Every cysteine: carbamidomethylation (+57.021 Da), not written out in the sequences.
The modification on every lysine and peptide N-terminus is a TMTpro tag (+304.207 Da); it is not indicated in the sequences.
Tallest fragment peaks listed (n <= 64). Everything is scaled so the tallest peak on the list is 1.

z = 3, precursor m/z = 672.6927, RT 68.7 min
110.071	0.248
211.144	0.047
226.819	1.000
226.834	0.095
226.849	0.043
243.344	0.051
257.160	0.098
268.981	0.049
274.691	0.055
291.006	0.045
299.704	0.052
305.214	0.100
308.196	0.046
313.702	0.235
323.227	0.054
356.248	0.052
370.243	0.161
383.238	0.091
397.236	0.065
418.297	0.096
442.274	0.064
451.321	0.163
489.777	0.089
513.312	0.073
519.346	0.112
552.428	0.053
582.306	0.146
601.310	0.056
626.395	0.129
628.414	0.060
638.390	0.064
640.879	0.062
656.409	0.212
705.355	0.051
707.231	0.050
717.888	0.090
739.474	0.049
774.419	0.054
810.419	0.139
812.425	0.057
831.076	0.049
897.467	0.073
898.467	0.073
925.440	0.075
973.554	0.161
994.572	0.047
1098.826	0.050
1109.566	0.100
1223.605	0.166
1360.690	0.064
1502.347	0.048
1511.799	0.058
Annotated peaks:
110.07	imm H
305.21	tag ion
397.24	b4++
418.30	b1
489.78	b6++
519.35	b2
582.31	y4
628.41	a3
638.39	b3-H2O
656.41	b3
717.89	b10++
810.42	y6
925.44	y7
1109.57	y9
1223.61	y10
1360.69	y11
Possible sequences: {"ITHHNALDLDMYLR": "99%"}
Modifications: only the fixed ones
Formula: C83[13C]7H143N23[15N]2O25S
Share of listed intensity explained: 34%
Bond coverage: 9 of 13
Neutral mass: 2015.056 Da

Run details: Digestion was done with trypsin. Source instrument: Orbitrap Fusion Lumos.